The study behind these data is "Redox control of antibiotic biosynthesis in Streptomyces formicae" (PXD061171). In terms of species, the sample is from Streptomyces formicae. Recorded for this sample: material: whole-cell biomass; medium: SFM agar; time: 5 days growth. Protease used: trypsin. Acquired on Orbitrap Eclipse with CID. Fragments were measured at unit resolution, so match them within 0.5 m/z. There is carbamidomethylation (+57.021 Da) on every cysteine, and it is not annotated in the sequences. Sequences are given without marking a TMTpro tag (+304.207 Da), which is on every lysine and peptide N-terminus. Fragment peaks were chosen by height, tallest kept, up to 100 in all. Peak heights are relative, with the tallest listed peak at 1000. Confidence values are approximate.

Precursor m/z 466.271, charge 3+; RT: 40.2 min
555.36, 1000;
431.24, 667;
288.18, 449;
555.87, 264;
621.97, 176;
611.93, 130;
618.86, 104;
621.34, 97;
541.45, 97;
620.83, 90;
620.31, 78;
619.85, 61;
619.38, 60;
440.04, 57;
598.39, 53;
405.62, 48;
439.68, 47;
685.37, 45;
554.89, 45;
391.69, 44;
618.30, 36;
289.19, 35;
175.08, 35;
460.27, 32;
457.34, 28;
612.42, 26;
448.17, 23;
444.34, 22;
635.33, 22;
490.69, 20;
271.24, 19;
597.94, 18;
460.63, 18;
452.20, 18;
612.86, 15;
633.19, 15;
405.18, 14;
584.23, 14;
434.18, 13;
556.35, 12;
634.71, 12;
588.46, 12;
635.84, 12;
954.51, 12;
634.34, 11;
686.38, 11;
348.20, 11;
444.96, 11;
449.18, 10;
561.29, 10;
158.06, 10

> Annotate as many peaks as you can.
175.08 (y1); 288.18 (y2); 685.37 (y7); 391.69 (y8(2+)); 555.36 (b9(2+)); 611.93 (b10(2+)); 457.34 (y4-NH3); 541.45 (b2-NH3); 598.39 (b3-NH3); 686.38 (y7+i)

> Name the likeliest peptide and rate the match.
RPGPPGGGELR
Conf.: confident
Not ruled out: none found

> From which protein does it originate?
PASTA domain-containing protein (KY5_4701c, A0A291QDE2), residues 92 to 102.

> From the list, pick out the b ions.
b9 and b10.

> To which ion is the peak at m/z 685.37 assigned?
m/z 685.37, ion y7, the last 7 residues (PGGGELR), charge 1+.